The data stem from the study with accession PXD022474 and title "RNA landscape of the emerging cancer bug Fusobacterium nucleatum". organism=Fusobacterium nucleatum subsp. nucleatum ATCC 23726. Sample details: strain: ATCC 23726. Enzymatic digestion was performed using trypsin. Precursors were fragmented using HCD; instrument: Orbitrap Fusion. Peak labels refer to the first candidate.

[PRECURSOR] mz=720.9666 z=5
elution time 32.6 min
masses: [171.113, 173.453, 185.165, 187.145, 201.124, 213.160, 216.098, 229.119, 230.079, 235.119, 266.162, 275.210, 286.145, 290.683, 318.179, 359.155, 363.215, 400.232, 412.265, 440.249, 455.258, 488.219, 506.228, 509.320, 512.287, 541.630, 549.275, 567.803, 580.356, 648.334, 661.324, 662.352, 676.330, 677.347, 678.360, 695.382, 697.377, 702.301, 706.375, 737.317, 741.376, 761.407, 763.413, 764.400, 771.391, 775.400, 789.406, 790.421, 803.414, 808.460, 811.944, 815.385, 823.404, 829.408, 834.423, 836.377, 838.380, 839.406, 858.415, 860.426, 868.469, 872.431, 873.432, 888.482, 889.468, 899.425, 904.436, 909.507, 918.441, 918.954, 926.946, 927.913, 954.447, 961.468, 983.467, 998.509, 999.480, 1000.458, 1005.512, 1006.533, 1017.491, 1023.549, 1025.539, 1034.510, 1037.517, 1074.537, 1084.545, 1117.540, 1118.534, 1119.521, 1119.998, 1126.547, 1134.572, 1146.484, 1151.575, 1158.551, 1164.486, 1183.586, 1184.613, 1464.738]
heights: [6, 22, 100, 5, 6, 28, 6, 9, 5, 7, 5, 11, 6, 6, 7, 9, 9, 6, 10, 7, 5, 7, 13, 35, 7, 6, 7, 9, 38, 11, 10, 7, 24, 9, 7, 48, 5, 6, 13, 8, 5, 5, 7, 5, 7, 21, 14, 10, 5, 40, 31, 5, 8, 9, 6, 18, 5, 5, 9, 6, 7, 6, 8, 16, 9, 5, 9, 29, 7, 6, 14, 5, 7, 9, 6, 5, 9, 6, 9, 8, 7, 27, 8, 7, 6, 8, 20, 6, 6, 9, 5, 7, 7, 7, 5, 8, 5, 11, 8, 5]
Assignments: 275.210 [y2] | 412.265 [y3] | 509.320 [y4] | 580.356 [y5] | 290.683 [y5 2+] | 695.382 [y6] | 808.460 [y7] | 909.507 [y8] | 455.258 [y8 2+] | 1023.549 [y9] | 512.287 [y9 2+] | 741.376 [y13 2+] | 858.415 [y15 2+] | 926.946 [y16 2+] | 1084.545 [y19 2+] | 213.160 [b2] | 775.400 [b7] | 888.482 [b8] | 678.360 [y6-NH3] | 1006.533 [y9-NH3] | 1134.572 [y10-NH3] | 567.803 [y10-NH3 2+] | 918.441 [y16-NH3 2+] | 185.165 [a2] | 171.113 [internal GI] | 201.124 [internal LN(+0.98)-CO] | 216.098 [internal TN] | 229.119 [internal LN(+0.98)] | 235.119 [internal PH] | 266.162 [internal HK] | 318.179 [internal FGI] | 359.155 [internal N(+0.98)DK] | 363.215 [internal PHK]
Plausible peptides:
* VLN(+0.98)DKFGIVEGLM(+15.99)TTIHAYTNDQNTLDAPHKK	medium
Observed mass: 3599.797 Da